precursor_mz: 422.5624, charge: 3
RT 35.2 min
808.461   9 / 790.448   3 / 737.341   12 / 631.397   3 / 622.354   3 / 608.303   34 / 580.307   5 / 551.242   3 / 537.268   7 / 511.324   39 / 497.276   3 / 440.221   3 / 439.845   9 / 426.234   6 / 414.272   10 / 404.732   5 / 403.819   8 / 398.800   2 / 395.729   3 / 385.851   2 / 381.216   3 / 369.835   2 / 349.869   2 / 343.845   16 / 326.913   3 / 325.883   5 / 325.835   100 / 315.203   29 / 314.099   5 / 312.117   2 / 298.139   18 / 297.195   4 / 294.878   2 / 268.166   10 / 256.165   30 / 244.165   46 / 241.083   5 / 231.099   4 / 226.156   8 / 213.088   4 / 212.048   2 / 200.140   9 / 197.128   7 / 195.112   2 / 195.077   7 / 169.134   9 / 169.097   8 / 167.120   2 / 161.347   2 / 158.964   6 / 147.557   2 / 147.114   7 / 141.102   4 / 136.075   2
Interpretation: EEAKPAEPVAPK
Confidence: secure
Calculated monoisotopic mass: 1264.6663 Da | Error: -0.7 ppm | Explained intensity: 61% | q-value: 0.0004 | Protein: Translation initiation factor IF-2 (infB, Q04LW0) | Species: Streptococcus pneumoniae
Peaks accounted for: 147.114 (y1), 244.165 (y2), 315.203 (y3), 414.272 (y4), 511.324 (y5), 256.165 (y5^2), 808.461 (y8), 404.732 (y8^2), 226.156 (y2-H2O), 297.195 (y3-H2O), 622.354 (y6-H2O), 790.448 (y8-H2O), 395.729 (y8-H2O^2), 241.083 (b2-H2O), 312.117 (b3-H2O), 537.268 (b5-H2O), 608.303 (b6-H2O), 737.341 (b7-H2O), 231.099 (a2), 141.102 (internal PA-CO), 169.097 (internal PA), 169.134 (internal PV-CO), 197.128 (internal PV), 200.140 (internal AK), 268.166 (internal PVA), 298.139 (internal PAE), 426.234 (internal EAKP)

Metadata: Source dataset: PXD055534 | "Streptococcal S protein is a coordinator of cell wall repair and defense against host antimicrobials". organism=Streptococcus pneumoniae D39. Proteins were subjected to digestion with trypsin. For these measurements the instrument was Orbitrap Exploris 480.